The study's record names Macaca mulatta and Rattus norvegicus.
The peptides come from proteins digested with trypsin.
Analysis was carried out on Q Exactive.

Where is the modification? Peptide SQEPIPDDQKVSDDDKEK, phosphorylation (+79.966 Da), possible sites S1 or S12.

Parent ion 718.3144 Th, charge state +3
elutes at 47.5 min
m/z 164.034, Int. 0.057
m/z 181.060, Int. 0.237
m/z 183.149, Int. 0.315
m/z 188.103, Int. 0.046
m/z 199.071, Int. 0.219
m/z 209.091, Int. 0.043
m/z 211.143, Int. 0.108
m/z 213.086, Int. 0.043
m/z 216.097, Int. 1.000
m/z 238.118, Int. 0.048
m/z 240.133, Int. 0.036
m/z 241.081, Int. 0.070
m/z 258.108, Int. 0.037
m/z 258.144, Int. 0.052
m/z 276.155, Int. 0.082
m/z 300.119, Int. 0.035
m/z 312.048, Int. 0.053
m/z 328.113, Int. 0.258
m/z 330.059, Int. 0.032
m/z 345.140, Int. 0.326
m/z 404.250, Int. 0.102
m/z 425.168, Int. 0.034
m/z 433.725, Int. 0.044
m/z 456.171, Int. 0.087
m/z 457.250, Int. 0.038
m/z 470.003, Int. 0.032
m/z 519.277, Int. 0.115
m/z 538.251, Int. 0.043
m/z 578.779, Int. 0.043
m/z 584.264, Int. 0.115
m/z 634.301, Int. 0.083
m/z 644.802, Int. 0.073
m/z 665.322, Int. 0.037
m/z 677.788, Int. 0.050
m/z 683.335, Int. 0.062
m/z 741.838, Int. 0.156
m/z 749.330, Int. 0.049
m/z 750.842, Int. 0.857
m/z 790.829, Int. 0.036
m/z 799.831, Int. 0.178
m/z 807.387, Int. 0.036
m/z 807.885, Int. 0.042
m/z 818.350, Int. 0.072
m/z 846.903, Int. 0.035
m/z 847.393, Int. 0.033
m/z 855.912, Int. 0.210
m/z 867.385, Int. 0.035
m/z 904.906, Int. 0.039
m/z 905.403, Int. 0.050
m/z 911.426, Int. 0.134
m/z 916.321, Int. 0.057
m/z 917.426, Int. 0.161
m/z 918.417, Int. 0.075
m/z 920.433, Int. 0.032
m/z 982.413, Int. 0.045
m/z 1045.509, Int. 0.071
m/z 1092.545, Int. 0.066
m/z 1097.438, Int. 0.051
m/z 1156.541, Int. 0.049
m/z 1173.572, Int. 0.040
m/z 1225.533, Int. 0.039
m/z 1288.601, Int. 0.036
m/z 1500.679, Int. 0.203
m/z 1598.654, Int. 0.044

S12 carries the modification: SQEPIPDDQKVS[Phospho]DDDKEK. The fragment evidence, b2 at 216.097, b3 at 345.140 and y13(2+) at 799.831, agrees with S12 but not with S1.

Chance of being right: 99%
Fragment annotation:
276.155	y2
404.250	y3
519.277	y4
634.301	y5
749.330	y6
916.321	y7
1598.654	y13
799.831	y13(2+)
904.906	y15(2+)
216.097	b2
345.140	b3
258.144	y2-H2O
818.350	y7-H3PO4
917.426	y8-H3PO4
1045.509	y9-H3PO4
1173.572	y10-H3PO4
1288.601	y11-H3PO4
644.802	y11-H3PO4(2+)
1500.679	y13-H3PO4
750.842	y13-H3PO4(2+)
790.829	y13-H2O(2+)
807.387	y14-H3PO4(2+)
855.912	y15-H3PO4(2+)
920.433	y16-H3PO4(2+)
199.071	b2-NH3
328.113	b3-NH3
425.168	b4-NH3
538.251	b5-NH3
188.103	a2
183.149	internal PI-CO
211.143	internal PI
213.086	internal PD
258.108	internal QE
456.171	internal PDDQ
584.264	internal PDDQK
683.335	internal PDDQKV
807.885	y14-H3PO4(2+) M+1
905.403	y15(2+) M+1